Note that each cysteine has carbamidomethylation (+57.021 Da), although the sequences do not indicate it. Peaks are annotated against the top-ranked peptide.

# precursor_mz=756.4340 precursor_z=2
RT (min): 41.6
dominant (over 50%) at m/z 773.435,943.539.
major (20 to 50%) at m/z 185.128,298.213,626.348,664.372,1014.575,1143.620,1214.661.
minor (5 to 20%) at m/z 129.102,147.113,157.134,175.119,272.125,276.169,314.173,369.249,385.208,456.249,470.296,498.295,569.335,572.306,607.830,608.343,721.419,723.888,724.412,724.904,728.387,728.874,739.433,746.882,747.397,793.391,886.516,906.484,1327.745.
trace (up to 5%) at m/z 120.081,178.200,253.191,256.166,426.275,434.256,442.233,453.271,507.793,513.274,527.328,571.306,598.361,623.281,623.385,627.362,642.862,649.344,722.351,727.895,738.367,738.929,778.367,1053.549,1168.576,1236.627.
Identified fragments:
* 175.12 = y1+ +R
* 434.26 = y3+ +MK
* 773.44 = y6+ +PLE
* 886.52 = y7+ +I
* 943.54 = y8+ +G
* 1014.58 = y9+ +A
* 507.79 = y9++
* 1143.62 = y10+ +E
* 572.31 = y10++
* 1214.66 = y11+ +A
* 607.83 = y11++
* 1327.75 = y12+ +L
* 664.37 = y12++
* 185.13 = b2+ +AL
* 298.21 = b3+ +L
* 369.25 = b4+ +A
* 498.30 = b5+ +E
* 569.34 = b6+ +A
* 626.35 = b7+ +G
* 739.43 = b8+ +I
* 608.34 = b7-H2O+
* 721.42 = b8-H2O+
* 157.13 = a2+
* 470.30 = a5+
* 272.13 = int. AEA
* 314.17 = int. LAE
* 385.21 = int. LAEA
* 453.27 = int. IPLE
Call: ALLAEAGIPLEMKR
Posterior probability: 99%
PTMs: none; Elemental formula: C67H118N18O19S; Monoisotopic mass: 1510.8541 Da; Bond coverage: 9 of 13; Measured neutral mass: 1510.853 Da

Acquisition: Recorded for this sample: run type: standard. Fragmentation technique: HCD. The peptides are synthetic standards.